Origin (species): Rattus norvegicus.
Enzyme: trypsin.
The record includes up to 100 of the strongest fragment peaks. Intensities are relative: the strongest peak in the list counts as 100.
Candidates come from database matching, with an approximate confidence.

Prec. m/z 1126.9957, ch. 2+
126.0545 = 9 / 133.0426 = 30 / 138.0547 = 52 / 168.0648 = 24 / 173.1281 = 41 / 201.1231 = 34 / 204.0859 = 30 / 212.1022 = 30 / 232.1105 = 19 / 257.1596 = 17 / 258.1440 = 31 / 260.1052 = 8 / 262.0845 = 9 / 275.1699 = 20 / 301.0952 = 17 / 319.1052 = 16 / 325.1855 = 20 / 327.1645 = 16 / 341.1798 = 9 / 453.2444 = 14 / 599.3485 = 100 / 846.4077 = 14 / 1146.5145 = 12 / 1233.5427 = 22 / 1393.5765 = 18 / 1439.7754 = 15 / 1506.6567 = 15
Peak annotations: [(275.17, "y2"), (599.35, "y5"), (846.41, "y7"), (1146.51, "y10"), (1233.54, "y11"), (1393.58, "y12"), (1506.66, "y13"), (201.12, "b2"), (258.14, "b3"), (257.16, "y2-H2O"), (341.18, "b4-H2O"), (173.13, "a2"), (212.10, "int(PN)"), (232.11, "int(C[+57.0215]V-CO)"), (260.11, "int(C[+57.0215]V)"), (262.08, "int(TC[+57.0215])"), (301.10, "int(GTC[+57.0215]-H2O)"), (319.11, "int(GTC[+57.0215])"), (325.19, "int(PNI)"), (453.24, "int(PNIQ)"), (133.04, "imm C(cam)")]
Top candidate: SIGTC[+57.0215]VELC[+57.0215]SGDQSC[+57.0215]PNIQK (0.90)
Chemical formula: C89H149N27O35S3 | Monoisotopic mass: 2251.9872 Da | Precursor mass error: -4.6 ppm | Explained intensity: 77% | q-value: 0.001